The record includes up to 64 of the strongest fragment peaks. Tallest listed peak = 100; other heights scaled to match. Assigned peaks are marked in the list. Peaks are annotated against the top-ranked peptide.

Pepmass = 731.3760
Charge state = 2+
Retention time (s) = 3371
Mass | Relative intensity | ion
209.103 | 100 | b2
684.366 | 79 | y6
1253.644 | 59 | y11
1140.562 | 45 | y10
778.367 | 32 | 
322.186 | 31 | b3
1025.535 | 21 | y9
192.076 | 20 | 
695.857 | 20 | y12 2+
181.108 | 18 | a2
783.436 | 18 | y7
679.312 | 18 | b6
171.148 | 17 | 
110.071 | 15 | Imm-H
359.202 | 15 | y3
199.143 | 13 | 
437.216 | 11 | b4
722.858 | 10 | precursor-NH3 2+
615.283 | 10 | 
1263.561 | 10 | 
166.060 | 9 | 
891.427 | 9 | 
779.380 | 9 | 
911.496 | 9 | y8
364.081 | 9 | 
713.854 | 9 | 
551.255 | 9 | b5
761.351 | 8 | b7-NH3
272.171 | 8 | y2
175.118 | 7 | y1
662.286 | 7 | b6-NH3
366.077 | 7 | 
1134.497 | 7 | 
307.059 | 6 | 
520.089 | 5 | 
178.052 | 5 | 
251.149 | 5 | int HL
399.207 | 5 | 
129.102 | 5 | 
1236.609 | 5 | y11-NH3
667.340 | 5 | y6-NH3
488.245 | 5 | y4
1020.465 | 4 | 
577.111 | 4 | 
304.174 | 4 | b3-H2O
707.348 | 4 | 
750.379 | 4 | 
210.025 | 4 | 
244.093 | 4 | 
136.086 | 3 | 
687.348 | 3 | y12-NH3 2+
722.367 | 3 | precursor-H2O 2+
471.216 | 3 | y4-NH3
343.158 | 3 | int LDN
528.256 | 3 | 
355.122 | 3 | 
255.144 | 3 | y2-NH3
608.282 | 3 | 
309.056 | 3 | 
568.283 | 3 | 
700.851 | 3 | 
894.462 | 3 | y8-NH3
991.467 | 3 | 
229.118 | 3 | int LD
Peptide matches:
* AHLDNQVPVESPR, very strong, 99%
Molecular formula: C62H100N20O21 | Precursor error: +0.2 ppm | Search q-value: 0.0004 | Neutral mass: 1460.737 Da | Specificity: one end was not made by the enzyme | Order not shown by the fragments: P8-V9

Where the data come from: The study covers Homo sapiens and Mus musculus. Proteins were proteolysed with trypsin. Instrument: Q Exactive.